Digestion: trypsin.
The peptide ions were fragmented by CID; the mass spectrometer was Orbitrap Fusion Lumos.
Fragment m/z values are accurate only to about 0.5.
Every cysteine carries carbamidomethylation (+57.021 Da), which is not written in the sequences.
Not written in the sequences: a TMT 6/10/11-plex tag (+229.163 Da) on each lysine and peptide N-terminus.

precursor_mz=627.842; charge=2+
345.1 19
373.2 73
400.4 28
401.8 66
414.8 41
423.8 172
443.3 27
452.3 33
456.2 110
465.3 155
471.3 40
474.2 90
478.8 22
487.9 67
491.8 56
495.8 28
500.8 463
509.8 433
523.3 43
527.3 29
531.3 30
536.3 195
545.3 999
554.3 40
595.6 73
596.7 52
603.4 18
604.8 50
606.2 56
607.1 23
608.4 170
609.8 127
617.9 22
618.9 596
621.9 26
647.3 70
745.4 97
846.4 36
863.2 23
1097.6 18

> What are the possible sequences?
AVAHHTTAAF
Posterior probability: 99%
Close rivals: none close

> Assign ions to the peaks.
423.8 b6++
443.3 a3
465.3 b7-H2O++
471.3 b3
474.2 b7++
500.8 b8-H2O++
509.8 b8++
536.3 b9-H2O++
545.3 b9++
608.4 b4
618.9 precursor-H2O++
647.3 y6
745.4 b5
846.4 b6

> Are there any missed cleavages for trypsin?
Count: 0.